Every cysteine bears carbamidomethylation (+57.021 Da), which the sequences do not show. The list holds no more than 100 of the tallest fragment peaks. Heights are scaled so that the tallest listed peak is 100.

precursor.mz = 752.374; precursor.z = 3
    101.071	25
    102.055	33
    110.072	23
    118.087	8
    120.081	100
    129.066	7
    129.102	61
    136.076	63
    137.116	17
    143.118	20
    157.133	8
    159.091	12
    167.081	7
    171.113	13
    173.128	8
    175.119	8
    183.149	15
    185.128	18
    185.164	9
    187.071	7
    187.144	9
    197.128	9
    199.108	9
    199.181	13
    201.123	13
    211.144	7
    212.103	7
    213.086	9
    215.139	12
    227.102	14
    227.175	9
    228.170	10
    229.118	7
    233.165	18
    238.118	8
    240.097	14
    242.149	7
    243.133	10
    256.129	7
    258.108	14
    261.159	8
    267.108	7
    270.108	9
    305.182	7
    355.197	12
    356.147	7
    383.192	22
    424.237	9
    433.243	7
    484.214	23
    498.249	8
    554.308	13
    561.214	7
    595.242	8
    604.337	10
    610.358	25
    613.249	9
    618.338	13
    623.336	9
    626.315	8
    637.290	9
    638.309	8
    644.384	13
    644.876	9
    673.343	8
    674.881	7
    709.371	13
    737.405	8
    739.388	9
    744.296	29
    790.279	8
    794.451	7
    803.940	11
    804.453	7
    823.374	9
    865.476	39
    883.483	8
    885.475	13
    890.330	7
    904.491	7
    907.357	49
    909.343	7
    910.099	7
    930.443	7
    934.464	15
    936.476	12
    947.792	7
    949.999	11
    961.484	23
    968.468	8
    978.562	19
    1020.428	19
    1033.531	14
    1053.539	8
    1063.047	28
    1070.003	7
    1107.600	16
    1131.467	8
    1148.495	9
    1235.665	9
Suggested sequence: KVPDGLPSALEQLYMEHN[Deamidated]NV (50%); else KVPDGLPSALEQLYMEHNN[Deamidated]V (45%)
Localization is not certain.
Observed mass: 2254.100 Da
Peak identities, taking the likeliest candidate:
y1 118.087
y4 484.214
y5 613.249
y6 744.296
y7 907.357
y8 1020.428
y9 1148.495
y14^2 823.374
b2 228.170
b6 610.358
b8 794.451
b9 865.476
b9^2 433.243
b10 978.562
b11 1107.600
b11^2 554.308
b12 1235.665
b12^2 618.338
b13^2 674.881
y5-H2O 595.242
y7-NH3 890.330
y9-NH3 1131.467
b2-NH3 211.144
b9-H2O^2 424.237
internal PSA-H2O 238.118
internal PSA 256.129
internal PDG 270.108
internal GLPS 355.197
internal PDGL 383.192
internal YMEH 561.214
internal PSALEQ 626.315
immonium Q 101.071
immonium E 102.055
immonium H 110.072
immonium Y 136.076

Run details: Origin (species): Homo sapiens. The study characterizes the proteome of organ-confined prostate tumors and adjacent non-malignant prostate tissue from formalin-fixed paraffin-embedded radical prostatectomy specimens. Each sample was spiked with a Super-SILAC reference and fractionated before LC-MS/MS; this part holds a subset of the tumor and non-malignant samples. Sample details: material: prostate tissue (FFPE radical prostatectomy); extract: whole cell protein extract, SAX fractionated; method: Super-SILAC spike-in reference, Q Exactive. The experiment used HCD for fragmentation.